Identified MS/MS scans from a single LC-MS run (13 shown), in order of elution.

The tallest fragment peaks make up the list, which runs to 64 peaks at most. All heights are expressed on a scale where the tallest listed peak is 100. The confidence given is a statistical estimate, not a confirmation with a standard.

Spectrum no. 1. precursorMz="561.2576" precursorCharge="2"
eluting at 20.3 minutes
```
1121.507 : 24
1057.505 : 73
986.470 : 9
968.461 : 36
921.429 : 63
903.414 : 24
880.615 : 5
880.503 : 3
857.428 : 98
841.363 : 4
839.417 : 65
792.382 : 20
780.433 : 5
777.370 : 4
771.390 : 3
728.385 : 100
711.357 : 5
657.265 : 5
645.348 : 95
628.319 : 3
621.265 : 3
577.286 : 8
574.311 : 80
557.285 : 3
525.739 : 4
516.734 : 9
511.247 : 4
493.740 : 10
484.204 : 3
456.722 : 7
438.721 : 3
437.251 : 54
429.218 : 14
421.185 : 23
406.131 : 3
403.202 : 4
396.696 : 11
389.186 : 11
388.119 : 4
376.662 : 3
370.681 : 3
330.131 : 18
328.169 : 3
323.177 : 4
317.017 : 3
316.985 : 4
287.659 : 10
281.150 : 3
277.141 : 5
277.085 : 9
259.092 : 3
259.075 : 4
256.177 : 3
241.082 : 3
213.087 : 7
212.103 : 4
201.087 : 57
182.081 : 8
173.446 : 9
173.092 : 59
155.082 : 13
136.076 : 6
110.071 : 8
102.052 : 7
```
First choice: AEEM(ox)AHRVY (secure)
Peak labels: 728.385 -> y6-CH4SO | 857.428 -> y7-CH4SO | 645.348 -> y5 | 574.311 -> y4 | 921.429 -> y7 | 173.092 -> a2 | 201.087 -> b2 | 437.251 -> y3 | 903.414 -> y7-H2O | 1121.507 -> p | 421.185 -> b7^2+ | 792.382 -> y6 | 330.131 -> b3 | 396.696 -> y6^2+ | 493.740 -> y8-CH4SO^2+ | 287.659 -> y4^2+ | 516.734 -> y8-H2O^2+ | 277.085 -> internal-EM(ox) | 986.470 -> y8-CH4SO | 182.081 -> y1 | 110.071 -> immonium H | 136.076 -> immonium Y | 841.363 -> b7 | 259.075 -> internal-EM(ox)-H2O | 323.177 -> y5^2+ | 777.370 -> b7-CH4SO | 388.119 -> internal-EEM(ox)-H2O | 525.739 -> y8^2+ | 256.177 -> internal-RV | 484.204 -> b5-CH4SO | 621.265 -> b6-CH4SO | 557.285 -> y4-NH3 | 241.082 -> internal-EE-H2O | 281.150 -> y2 | 406.131 -> internal-EEM(ox) | 259.092 -> internal-EE | 628.319 -> y5-NH3

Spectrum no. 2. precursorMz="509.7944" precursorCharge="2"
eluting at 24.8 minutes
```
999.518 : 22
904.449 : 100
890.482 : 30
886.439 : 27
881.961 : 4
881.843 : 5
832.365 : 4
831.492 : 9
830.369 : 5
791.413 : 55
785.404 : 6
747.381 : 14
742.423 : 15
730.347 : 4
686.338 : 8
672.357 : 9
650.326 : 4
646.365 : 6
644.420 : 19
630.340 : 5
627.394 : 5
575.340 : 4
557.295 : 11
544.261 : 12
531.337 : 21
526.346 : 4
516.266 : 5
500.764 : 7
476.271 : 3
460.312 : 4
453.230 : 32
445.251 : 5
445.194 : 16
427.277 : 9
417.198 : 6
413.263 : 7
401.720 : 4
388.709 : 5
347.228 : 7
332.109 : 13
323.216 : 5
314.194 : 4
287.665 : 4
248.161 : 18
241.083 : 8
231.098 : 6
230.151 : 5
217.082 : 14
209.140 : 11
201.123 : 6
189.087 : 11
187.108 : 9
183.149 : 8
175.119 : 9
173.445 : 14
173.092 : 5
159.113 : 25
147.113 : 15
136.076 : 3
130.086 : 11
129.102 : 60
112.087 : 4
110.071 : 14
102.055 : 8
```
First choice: KVTDDISKI (probable)
Peak labels: 791.413 -> y7 | 890.482 -> y8 | 672.357 -> b6 | 347.228 -> y3 | 575.340 -> y5 | 460.312 -> y4

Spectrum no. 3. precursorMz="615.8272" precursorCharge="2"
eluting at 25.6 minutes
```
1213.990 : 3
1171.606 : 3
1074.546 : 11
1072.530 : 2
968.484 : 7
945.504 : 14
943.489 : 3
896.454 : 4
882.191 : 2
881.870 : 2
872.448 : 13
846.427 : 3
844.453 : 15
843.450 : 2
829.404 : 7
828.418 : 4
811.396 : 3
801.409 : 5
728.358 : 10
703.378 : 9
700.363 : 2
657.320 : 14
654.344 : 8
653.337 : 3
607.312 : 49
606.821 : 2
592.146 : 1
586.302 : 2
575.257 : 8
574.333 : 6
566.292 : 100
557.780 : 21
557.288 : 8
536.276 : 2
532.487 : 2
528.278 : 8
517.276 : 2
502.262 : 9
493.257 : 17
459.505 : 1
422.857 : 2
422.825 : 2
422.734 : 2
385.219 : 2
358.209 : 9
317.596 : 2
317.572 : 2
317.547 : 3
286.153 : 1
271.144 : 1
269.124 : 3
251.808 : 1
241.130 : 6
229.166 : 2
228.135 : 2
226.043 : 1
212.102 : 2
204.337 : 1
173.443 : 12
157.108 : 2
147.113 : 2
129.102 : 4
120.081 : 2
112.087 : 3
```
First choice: RELEEATRQV (secure)
Peak labels: 607.312 -> p-NH3^2+ | 493.257 -> b8^2+ | 657.320 -> b5 | 945.504 -> y8 | 1074.546 -> y9 | 728.358 -> b6 | 703.378 -> y6 | 528.278 -> b4 | 557.288 -> b9^2+ | 829.404 -> b7 | 968.484 -> b8-NH3 | 574.333 -> y5 | 801.409 -> a7 | 269.124 -> b2-NH3 | 811.396 -> b7-H2O | 112.087 -> immonium R-NH3 | 228.135 -> y2-H2O | 606.821 -> p-H2O^2+ | 700.363 -> a6 | 385.219 -> y3-NH3 | 286.153 -> b2

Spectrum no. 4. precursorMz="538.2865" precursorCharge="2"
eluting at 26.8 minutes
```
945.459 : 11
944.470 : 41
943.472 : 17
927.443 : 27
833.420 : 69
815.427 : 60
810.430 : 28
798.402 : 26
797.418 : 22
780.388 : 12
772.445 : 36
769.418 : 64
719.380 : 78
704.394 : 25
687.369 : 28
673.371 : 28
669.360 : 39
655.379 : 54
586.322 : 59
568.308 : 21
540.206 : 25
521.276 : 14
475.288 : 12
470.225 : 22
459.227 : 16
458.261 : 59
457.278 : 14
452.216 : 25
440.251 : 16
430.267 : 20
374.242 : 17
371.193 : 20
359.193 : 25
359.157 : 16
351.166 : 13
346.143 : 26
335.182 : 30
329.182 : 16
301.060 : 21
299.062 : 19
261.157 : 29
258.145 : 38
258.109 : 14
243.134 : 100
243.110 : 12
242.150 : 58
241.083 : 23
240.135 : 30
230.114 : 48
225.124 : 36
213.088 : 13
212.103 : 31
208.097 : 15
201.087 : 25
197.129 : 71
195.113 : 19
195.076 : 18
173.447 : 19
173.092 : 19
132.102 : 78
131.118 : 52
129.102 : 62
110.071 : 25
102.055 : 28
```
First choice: KETVQTQEI (secure)
Peak labels: 243.134 -> y2-H2O | 132.102 -> y1 | 815.427 -> b7 | 586.322 -> b5 | 458.261 -> b4 | 944.470 -> b8 | 669.360 -> b6-H2O | 258.145 -> b2 | 335.182 -> b6-H2O^2+ | 240.135 -> b2-H2O | 687.369 -> b6 | 102.055 -> immonium E | 927.443 -> b8-NH3 | 798.402 -> b7-NH3 | 359.193 -> b3 | 797.418 -> b7-H2O | 568.308 -> b5-H2O | 430.267 -> a4 | 371.193 -> y3-H2O | 329.182 -> internal-TVQ | 440.251 -> b4-H2O | 359.157 -> internal-TQE

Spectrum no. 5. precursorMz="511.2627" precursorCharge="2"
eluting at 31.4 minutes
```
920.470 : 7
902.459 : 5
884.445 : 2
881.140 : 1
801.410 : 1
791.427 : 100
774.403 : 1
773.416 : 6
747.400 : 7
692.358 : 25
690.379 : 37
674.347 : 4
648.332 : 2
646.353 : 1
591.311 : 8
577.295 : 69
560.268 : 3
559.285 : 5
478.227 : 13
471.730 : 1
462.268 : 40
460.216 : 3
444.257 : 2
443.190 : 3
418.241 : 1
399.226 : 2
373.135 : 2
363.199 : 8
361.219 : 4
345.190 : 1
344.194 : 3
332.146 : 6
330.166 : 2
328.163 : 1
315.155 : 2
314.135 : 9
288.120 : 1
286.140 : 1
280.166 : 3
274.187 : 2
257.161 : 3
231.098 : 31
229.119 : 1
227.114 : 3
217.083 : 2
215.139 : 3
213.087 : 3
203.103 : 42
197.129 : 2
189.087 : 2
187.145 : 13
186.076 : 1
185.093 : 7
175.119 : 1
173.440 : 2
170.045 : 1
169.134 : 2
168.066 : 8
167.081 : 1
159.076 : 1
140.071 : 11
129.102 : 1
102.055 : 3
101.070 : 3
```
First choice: TETIDTSRV (secure)
Peak labels: 791.427 -> y7 | 577.295 -> y5 | 203.103 -> a2 | 462.268 -> y4 | 690.379 -> y6 | 231.098 -> b2 | 187.145 -> internal-TI-CO | 314.135 -> b3-H2O | 920.470 -> y8 | 773.416 -> y7-H2O | 332.146 -> b3 | 902.459 -> y8-H2O | 559.285 -> y5-H2O | 361.219 -> y3 | 215.139 -> internal-TI | 213.087 -> b2-H2O | 560.268 -> y5-NH3 | 344.194 -> y3-NH3 | 257.161 -> y2-NH3 | 102.055 -> immonium E | 460.216 -> internal-DTSR | 217.083 -> internal-DT | 330.166 -> internal-TID | 444.257 -> y4-H2O | 274.187 -> y2 | 189.087 -> internal-TS | 197.129 -> internal-TI-H2O | 774.403 -> y7-NH3 | 345.190 -> internal-TSR | 229.119 -> internal-ID

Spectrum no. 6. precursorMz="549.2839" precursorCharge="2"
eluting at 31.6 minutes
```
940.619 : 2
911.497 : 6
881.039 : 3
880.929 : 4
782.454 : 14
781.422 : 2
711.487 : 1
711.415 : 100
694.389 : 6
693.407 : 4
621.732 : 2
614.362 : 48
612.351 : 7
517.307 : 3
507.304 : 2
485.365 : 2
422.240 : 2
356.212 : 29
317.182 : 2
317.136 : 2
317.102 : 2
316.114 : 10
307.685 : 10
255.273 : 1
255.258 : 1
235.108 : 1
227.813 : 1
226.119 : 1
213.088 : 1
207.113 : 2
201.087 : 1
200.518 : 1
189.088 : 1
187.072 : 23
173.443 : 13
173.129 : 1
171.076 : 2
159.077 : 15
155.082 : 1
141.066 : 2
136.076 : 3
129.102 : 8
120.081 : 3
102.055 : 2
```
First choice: GEEAPPGVRSV (secure)
Peak labels: 711.415 -> y7 | 614.362 -> y6 | 356.212 -> y7^2+ | 187.072 -> b2 | 159.077 -> a2 | 782.454 -> y8 | 316.114 -> b3 | 307.685 -> y6^2+ | 694.389 -> y7-NH3 | 911.497 -> y9 | 693.407 -> y7-H2O | 517.307 -> y5 | 102.055 -> immonium E | 507.304 -> internal-PPGVR | 201.087 -> internal-EA | 155.082 -> internal-PG

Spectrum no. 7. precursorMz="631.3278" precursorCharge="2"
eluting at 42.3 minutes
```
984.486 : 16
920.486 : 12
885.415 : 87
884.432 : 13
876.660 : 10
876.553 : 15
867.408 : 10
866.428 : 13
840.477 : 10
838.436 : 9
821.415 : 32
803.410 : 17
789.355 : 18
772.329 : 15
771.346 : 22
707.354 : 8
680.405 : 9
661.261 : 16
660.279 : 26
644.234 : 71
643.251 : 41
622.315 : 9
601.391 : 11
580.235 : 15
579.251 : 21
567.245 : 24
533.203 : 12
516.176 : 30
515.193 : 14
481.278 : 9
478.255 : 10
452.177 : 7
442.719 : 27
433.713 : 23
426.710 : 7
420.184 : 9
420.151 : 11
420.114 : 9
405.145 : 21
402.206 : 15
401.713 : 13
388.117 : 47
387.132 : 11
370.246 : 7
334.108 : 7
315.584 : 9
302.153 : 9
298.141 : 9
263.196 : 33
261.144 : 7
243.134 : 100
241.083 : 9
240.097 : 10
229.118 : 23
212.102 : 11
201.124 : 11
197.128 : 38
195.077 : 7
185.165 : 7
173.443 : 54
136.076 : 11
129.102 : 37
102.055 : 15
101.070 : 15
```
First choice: QEM(ox)QQKLVEL (secure)
Peak labels: 243.134 -> y2-H2O | 885.415 -> b7-NH3 | 644.234 -> b5-NH3 | 388.117 -> b3-NH3 | 643.251 -> b5-H2O | 516.176 -> b4-NH3 | 442.719 -> b7-H2O^2+ | 229.118 -> internal-VE | 771.346 -> b6-H2O | 405.145 -> b3 | 789.355 -> b6 | 661.261 -> b5 | 984.486 -> b8-NH3 | 102.055 -> immonium E | 101.070 -> a1 | 772.329 -> b6-NH3 | 515.193 -> b4-H2O | 884.432 -> b7-H2O | 533.203 -> b4 | 201.124 -> internal-VE-CO | 601.391 -> y5 | 387.132 -> b3-H2O | 840.477 -> y7-NH3 | 240.097 -> b2-H2O | 622.315 -> p-H2O^2+ | 838.436 -> b7-CH4SO | 241.083 -> b2-NH3 | 261.144 -> y2 | 370.246 -> internal-QKL

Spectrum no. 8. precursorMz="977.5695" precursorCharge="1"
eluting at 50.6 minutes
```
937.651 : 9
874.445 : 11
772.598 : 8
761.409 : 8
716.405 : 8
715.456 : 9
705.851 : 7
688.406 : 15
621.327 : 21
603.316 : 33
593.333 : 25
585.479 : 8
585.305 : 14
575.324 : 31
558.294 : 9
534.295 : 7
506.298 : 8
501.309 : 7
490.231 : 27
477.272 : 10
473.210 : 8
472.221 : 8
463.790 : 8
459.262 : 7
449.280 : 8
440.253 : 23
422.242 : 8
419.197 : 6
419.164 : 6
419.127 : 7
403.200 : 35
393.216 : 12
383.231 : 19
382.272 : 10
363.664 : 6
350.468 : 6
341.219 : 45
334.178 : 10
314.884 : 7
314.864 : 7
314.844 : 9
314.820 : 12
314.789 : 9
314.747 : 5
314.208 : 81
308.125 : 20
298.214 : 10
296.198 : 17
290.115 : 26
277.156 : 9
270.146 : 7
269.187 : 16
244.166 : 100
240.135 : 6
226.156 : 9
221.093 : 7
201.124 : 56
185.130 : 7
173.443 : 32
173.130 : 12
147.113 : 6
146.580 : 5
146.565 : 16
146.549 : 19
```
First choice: SLLYGSIPK (secure)
Peak labels: 244.166 -> y2 | 314.208 -> b3 | 201.124 -> b2 | 603.316 -> b6-H2O | 290.115 -> internal-YGS-H2O | 593.333 -> a6 | 621.327 -> b6 | 308.125 -> internal-YGS | 173.130 -> a2 | 334.178 -> internal-LYG | 477.272 -> b4 | 226.156 -> y2-H2O | 506.298 -> a5 | 716.405 -> b7-H2O | 449.280 -> a4 | 534.295 -> b5 | 501.309 -> y5 | 459.262 -> b4-H2O | 147.113 -> y1

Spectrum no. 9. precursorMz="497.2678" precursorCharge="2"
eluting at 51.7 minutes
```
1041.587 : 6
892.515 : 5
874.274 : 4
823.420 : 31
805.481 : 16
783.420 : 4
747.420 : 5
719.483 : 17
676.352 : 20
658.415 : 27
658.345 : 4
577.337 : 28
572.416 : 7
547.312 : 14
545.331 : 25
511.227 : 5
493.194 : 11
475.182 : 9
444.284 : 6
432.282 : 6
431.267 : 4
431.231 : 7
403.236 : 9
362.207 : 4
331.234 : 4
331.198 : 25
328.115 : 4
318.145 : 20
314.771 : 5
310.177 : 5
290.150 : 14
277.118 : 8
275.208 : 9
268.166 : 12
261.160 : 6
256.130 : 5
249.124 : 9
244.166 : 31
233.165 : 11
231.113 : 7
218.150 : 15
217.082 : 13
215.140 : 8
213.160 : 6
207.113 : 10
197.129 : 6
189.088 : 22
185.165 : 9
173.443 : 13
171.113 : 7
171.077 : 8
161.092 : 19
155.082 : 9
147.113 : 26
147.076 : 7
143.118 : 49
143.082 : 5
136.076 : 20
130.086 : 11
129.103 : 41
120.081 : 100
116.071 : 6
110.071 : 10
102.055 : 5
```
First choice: GIFEDTIAK (secure)
Peak labels: 120.081 -> immonium F | 143.118 -> a2 | 129.103 -> y1-H2O | 823.420 -> y7 | 147.113 -> y1 | 676.352 -> y6 | 218.150 -> y2 | 547.312 -> y5 | 493.194 -> internal-FEDT | 130.086 -> y1-NH3 | 171.113 -> b2 | 432.282 -> y4 | 102.055 -> immonium E | 658.345 -> y6-H2O | 331.234 -> y3

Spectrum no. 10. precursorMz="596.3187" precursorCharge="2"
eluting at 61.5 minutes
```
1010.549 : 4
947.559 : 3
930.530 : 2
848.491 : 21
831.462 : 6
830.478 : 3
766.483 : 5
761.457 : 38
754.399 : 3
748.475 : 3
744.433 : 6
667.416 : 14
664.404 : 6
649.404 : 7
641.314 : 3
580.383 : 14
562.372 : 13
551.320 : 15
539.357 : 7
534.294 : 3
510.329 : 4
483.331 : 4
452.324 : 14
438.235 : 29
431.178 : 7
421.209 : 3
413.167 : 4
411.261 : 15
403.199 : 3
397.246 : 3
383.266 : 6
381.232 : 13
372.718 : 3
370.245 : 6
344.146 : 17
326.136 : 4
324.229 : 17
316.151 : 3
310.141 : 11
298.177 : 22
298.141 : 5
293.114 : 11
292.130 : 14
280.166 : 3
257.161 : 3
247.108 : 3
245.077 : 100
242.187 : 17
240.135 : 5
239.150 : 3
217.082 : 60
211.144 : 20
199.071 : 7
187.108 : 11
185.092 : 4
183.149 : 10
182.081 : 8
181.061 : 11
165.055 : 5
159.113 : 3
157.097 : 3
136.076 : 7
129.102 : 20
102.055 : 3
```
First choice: DEVSPLLKQY (secure)
Peak labels: 245.077 -> b2 | 217.082 -> a2 | 761.457 -> y6 | 438.235 -> y3 | 298.177 -> internal-SPL | 848.491 -> y7 | 211.144 -> internal-PL | 324.229 -> internal-PLL | 242.187 -> internal-LK | 344.146 -> b3 | 551.320 -> y4 | 411.261 -> internal-SPLL | 292.130 -> y2-H2O | 452.324 -> internal-PLLK | 580.383 -> internal-PLLKQ | 381.232 -> y6^2+ | 293.114 -> y2-NH3 | 310.141 -> y2 | 187.108 -> internal-VS | 183.149 -> internal-PL-CO | 182.081 -> y1 | 431.178 -> b4 | 136.076 -> immonium Y | 831.462 -> y7-NH3 | 744.433 -> y6-NH3 | 370.245 -> internal-LKQ | 664.404 -> y5 | 413.167 -> b4-H2O | 326.136 -> b3-H2O | 1010.549 -> b9 | 483.331 -> internal-LLKQ | 185.092 -> internal-SP | 280.166 -> internal-SPL-H2O | 316.151 -> a3 | 159.113 -> internal-VS-CO | 947.559 -> y8 | 157.097 -> internal-SP-CO | 421.209 -> y3-NH3 | 102.055 -> immonium E | 641.314 -> b6 | 257.161 -> internal-KQ | 372.718 -> y6-NH3^2+ | 534.294 -> y4-NH3 | 754.399 -> b7 | 830.478 -> y7-H2O | 397.246 -> internal-VSPL | 930.530 -> y8-NH3

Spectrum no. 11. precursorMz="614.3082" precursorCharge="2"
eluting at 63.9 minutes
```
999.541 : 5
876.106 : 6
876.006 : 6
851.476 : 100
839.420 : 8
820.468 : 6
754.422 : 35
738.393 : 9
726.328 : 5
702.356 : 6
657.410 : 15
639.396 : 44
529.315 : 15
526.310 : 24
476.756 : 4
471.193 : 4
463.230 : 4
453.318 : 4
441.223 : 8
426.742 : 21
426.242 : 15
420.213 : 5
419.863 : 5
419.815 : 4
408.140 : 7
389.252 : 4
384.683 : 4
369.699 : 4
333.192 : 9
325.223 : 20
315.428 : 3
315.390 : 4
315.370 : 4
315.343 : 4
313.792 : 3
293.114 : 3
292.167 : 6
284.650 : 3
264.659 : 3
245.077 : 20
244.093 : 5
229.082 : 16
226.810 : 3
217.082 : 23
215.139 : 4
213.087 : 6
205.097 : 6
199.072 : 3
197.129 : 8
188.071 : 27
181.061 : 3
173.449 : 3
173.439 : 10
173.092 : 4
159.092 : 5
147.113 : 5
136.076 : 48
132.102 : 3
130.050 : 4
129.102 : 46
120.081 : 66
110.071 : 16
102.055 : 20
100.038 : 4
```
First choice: DEYYKPVKW (secure)
Peak labels: 136.076 -> immonium Y | 217.082 -> a2 | 245.077 -> b2 | 102.055 -> immonium E | 529.315 -> y4 | 657.410 -> y5 | 333.192 -> y2 | 408.140 -> b3 | 205.097 -> y1 | 820.468 -> y6 | 159.092 -> immonium W

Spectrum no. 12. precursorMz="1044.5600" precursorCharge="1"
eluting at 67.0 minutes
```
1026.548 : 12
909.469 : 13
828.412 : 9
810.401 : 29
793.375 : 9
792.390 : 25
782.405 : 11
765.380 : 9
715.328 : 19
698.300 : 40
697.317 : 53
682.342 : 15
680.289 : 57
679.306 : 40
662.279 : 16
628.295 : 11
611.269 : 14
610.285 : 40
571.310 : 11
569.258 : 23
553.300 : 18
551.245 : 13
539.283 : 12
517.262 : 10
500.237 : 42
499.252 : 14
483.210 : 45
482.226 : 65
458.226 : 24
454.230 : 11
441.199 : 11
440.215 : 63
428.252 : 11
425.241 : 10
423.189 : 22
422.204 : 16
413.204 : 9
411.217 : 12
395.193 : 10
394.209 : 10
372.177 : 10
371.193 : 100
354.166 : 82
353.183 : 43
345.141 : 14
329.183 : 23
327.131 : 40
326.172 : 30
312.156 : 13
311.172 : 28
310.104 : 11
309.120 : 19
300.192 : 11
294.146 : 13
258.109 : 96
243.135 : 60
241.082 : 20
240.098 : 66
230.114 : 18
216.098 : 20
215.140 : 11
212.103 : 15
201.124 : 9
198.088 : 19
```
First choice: QELEQSLVV (secure)
Peak labels: 371.193 -> b3 | 258.109 -> b2 | 354.166 -> internal-ELE-H2O | 482.226 -> b4-H2O | 697.317 -> b6-H2O | 483.210 -> b4-NH3 | 500.237 -> b4 | 610.285 -> b5-H2O | 698.300 -> b6-NH3 | 327.131 -> internal-EQS-H2O | 810.401 -> b7-H2O | 311.172 -> internal-QSL-H2O | 458.226 -> internal-LEQS | 329.183 -> internal-QSL | 715.328 -> b6 | 230.114 -> a2 | 345.141 -> internal-EQS | 611.269 -> b5-NH3 | 909.469 -> b8-H2O | 1026.548 -> p-H2O | 628.295 -> b5 | 300.192 -> internal-SLV | 428.252 -> internal-QSLV | 372.177 -> internal-ELE | 828.412 -> b7

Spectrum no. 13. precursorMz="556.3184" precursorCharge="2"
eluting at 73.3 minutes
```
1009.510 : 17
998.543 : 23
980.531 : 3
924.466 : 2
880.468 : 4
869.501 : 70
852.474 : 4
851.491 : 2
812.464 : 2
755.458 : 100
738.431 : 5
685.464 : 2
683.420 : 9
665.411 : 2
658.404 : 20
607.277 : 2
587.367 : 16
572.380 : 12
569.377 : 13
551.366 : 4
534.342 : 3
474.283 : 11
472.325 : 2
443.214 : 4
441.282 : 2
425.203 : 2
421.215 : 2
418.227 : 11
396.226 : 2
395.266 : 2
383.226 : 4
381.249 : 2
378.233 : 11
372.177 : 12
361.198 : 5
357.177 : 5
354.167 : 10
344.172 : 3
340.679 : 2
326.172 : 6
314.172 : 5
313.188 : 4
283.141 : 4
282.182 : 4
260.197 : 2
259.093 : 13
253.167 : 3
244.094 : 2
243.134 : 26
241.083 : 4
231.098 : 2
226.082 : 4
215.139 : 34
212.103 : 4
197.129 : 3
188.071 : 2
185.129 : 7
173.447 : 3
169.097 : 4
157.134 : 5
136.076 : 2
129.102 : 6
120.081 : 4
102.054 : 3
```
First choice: IENPALLRW (secure)
Peak labels: 755.458 -> y6 | 869.501 -> y7 | 215.139 -> a2 | 243.134 -> b2 | 998.543 -> y8 | 658.404 -> y5 | 587.367 -> y4 | 474.283 -> y3 | 378.233 -> y6^2+ | 185.129 -> internal-AL | 361.198 -> y2 | 157.134 -> internal-AL-CO | 357.177 -> b3 | 738.431 -> y6-NH3 | 169.097 -> internal-PA | 852.474 -> y7-NH3 | 551.366 -> internal-PALLR | 282.182 -> internal-PAL | 226.082 -> internal-EN-H2O | 283.141 -> internal-NPA | 212.103 -> internal-NP | 344.172 -> y2-NH3 | 102.054 -> immonium E | 980.531 -> y8-H2O | 396.226 -> internal-NPAL | 244.094 -> internal-EN | 395.266 -> internal-PALL

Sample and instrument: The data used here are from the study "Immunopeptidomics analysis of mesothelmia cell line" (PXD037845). Biological source: Homo sapiens. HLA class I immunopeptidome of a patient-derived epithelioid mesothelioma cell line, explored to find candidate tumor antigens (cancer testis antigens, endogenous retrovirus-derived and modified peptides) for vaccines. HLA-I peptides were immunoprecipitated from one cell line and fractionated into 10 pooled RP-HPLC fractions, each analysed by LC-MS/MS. A protease was not used on the sample before the peptides were measured. Instrument of acquisition: Orbitrap Fusion.